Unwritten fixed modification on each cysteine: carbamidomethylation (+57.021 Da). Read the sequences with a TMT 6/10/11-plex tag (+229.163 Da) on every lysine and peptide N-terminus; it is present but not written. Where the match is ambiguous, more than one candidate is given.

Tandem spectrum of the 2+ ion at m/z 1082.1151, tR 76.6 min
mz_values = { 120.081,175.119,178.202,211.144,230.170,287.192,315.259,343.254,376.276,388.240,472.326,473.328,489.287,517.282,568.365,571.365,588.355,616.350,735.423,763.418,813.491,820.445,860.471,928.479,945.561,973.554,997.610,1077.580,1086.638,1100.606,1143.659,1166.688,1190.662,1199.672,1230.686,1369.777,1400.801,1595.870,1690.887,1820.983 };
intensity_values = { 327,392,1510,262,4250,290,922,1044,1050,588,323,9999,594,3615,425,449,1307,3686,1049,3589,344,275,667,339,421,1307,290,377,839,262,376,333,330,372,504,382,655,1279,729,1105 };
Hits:
1) GTEVFPILGSLMTDPK (99%)
Modified residues: only the fixed ones
Chemical formula: C93[13C]8H165N19[15N]2O28S
Calculated monoisotopic mass: 2162.2063 Da
Explained intensity: 79%
Backbone bonds with an ion: 14 of 15
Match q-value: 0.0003
Measured neutral mass: 2162.216 Da
Residues whose order the peaks leave open: M12-T13
Matched peaks:
* 120.081 = immonium F
* 211.144 = int. PI
* 230.170 = tag ion
* 287.192 = b1
* 376.276 = y1
* 388.240 = b2
* 473.328 = y2
* 489.287 = a3
* 517.282 = b3
* 588.355 = y3
* 616.350 = b4
* 735.423 = a5
* 763.418 = b5
* 820.445 = y5
* 860.471 = b6
* 945.561 = a7
* 973.554 = b7
* 1077.580 = y8
* 1086.638 = b8
* 1143.659 = b9
* 1190.662 = y9
* 1230.686 = b10
* 1400.801 = y11
* 1690.887 = b14

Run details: Material from Mus musculus was analysed. Conditions of this sample: run type: fraction series; material: liver; genotype: Hlcs floxed; time: 24 h fasted; tmt mix: eGFP-injected control and iCre-injected Hlcs liver knockout; fraction: 12. Proteolysis was carried out with trypsin. Instrument used: Orbitrap Fusion Lumos. Fragmentation used: HCD.